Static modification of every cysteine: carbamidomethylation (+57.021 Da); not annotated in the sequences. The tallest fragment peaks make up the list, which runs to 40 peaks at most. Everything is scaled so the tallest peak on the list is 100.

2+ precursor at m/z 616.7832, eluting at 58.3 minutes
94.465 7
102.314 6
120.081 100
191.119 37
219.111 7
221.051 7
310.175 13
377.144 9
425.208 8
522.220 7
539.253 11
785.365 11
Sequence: FANDFVNDYK
ID confidence: high
Modifications: none | Intensity explained: 86% | Bond coverage: 4 of 9 | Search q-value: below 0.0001 | Protein match: Ketol-acid reductoisomerase (NADP(+)) (ilvC, Q04M32) | Neutral mass: 1231.552 Da | Order taken from the database: F1-A2, N3-V6, Y9-K10
Assigned peaks: 120.081 F immonium, 191.119 a2, 219.111 b2, 310.175 y2, 377.144 int(NDF), 425.208 y3, 522.220 y4-NH3, 539.253 y4

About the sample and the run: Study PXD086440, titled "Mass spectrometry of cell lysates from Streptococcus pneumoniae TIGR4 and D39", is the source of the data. The study covers Streptococcus pneumoniae TIGR4 and Streptococcus pneumoniae D39. Recorded for this sample: strain: D39; genotype: wild type; material: cell lysate; extract: size-exclusion fractions 4-5, >10 kDa, SDS-PAGE band. Protein digestion was performed with trypsin. What were the spectra measured on? Q Exactive HF.